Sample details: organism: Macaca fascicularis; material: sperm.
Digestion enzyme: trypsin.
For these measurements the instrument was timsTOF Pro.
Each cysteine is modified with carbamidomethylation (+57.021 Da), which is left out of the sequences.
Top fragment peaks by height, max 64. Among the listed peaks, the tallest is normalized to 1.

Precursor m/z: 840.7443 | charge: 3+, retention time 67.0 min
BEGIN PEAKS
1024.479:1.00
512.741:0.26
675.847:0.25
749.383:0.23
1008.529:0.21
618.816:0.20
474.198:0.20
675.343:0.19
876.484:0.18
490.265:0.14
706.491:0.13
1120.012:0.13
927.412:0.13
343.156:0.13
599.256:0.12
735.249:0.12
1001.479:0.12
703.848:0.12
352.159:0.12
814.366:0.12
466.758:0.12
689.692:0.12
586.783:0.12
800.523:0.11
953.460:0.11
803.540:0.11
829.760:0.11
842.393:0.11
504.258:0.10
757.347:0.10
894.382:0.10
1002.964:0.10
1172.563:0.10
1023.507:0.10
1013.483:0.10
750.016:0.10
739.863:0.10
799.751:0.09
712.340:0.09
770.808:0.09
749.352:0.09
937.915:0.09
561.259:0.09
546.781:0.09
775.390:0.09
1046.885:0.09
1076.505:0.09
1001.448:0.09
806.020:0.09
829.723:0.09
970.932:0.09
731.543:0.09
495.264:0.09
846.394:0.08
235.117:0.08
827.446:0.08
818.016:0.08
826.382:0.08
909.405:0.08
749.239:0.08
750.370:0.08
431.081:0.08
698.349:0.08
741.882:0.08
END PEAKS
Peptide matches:
1) AALPSHVVTMLDNFPTNLHPMSQ, probability 0.90
Modifications: none; Chemical formula: C111H174N30O33S2; Calculated mass: 2519.2301 Da; Share of listed intensity explained: 35%; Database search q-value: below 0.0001; Neutral mass: 2519.211 Da; Specificity: one end was not made by the enzyme; Residues whose order the peaks leave open: A1-T9, L11-N13, P15-T16, H19-Q23
Ions assigned:
BEGIN PEAKS
1024.479:1.00 [y9]
512.741:0.26 [y9 2+]
675.847:0.25 [b13 2+ 13C]
749.383:0.23 [?]
1008.529:0.21 [?]
618.816:0.20 [?]
474.198:0.20 [internal MLDN]
675.343:0.19 [b13 2+]
876.484:0.18 [b9]
490.265:0.14 [?]
706.491:0.13 [?]
1120.012:0.13 [?]
927.412:0.13 [?]
343.156:0.13 [internal LDN]
599.256:0.12 [y5]
735.249:0.12 [?]
1001.479:0.12 [?]
703.848:0.12 [?]
352.159:0.12 [?]
814.366:0.12 [y14-NH3 2+]
466.758:0.12 [?]
689.692:0.12 [?]
586.783:0.12 [?]
800.523:0.11 [?]
953.460:0.11 [?]
803.540:0.11 [?]
829.760:0.11 [?]
842.393:0.11 [?]
504.258:0.10 [?]
757.347:0.10 [y13 2+]
894.382:0.10 [?]
1002.964:0.10 [?]
1172.563:0.10 [?]
1023.507:0.10 [?]
1013.483:0.10 [?]
750.016:0.10 [?]
739.863:0.10 [b14-H2O 2+]
799.751:0.09 [?]
712.340:0.09 [y6]
770.808:0.09 [?]
749.352:0.09 [?]
937.915:0.09 [?]
561.259:0.09 [?]
546.781:0.09 [?]
775.390:0.09 [?]
1046.885:0.09 [?]
1076.505:0.09 [?]
1001.448:0.09 [?]
806.020:0.09 [?]
829.723:0.09 [?]
970.932:0.09 [?]
731.543:0.09 [?]
495.264:0.09 [b10-H2O 2+]
846.394:0.08 [?]
235.117:0.08 [?]
827.446:0.08 [?]
818.016:0.08 [?]
826.382:0.08 [y7]
909.405:0.08 [?]
749.239:0.08 [?]
750.370:0.08 [?]
431.081:0.08 [?]
698.349:0.08 [?]
741.882:0.08 [?]
END PEAKS